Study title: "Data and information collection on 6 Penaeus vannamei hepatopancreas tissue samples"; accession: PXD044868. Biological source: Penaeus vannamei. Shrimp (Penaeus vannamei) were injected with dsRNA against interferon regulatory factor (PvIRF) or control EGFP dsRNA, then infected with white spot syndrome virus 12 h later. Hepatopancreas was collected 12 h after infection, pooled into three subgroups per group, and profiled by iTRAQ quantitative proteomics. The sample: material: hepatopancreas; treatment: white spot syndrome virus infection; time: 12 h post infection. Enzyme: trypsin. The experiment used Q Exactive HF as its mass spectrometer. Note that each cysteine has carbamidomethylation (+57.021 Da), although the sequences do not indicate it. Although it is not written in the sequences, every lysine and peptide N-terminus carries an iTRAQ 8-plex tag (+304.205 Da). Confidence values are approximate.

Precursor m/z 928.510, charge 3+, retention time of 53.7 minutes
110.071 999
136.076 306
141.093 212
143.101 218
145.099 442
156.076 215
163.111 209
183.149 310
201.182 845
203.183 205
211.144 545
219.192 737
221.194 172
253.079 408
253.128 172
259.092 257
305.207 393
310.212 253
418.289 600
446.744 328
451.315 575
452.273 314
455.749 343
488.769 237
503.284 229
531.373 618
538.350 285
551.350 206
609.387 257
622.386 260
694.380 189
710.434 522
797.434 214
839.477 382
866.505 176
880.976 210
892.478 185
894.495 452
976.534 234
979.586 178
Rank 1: FVAANSLP(ox)LVVDFNHETASK
Certainty: speculative, 25%
Neutral mass: 2782.508 Da
Fragment annotation: Imm-H (110.071), y(1) (451.315), y(4) (710.434), b(6) (894.495), y(5) (839.477), y(2) (538.350), b(3) (622.386), y(3) (609.387), y(6)(2+) (488.769), y(6) (976.534), b(2) (551.350), a(6) (866.505)